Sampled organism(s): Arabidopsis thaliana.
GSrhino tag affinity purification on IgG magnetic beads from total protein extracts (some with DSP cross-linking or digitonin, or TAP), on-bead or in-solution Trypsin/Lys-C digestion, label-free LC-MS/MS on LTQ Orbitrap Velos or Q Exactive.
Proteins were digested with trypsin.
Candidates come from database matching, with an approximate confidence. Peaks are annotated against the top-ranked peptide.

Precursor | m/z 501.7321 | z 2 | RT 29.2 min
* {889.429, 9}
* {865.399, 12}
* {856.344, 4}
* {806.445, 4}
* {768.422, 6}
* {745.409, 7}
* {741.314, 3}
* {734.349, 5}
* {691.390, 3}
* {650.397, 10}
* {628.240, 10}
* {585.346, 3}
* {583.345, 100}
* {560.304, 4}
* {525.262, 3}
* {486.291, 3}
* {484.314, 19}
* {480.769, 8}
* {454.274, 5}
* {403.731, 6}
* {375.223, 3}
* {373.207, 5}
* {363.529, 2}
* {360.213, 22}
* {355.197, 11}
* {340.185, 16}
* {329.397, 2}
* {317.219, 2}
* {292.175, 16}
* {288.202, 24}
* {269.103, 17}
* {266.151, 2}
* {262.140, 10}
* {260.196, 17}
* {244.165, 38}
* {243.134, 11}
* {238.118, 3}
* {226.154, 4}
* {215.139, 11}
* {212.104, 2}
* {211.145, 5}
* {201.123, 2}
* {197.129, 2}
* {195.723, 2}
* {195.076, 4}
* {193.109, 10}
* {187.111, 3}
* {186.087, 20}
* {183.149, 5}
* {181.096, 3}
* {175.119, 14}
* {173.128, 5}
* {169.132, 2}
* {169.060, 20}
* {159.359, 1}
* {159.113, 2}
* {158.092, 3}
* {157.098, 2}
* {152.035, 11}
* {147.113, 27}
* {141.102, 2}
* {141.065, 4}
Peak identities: [(147.11, "y1 +K"), (262.14, "y2 +D"), (375.22, "y3 +L"), (734.35, "y6 +ETE"), (865.40, "y7 +M"), (269.10, "b2 +HM"), (628.24, "b5 +ETE"), (741.31, "b6 +L"), (856.34, "b7 +D")]
Peptide call: HMETELDK - 98%
Calculated monoisotopic mass: 1001.4488 Da | Precursor mass error: +0.8 ppm | Bonds covered: 5 of 7 | Taxon: Arabidopsis thaliana | Precursor neutral mass: 1001.450 Da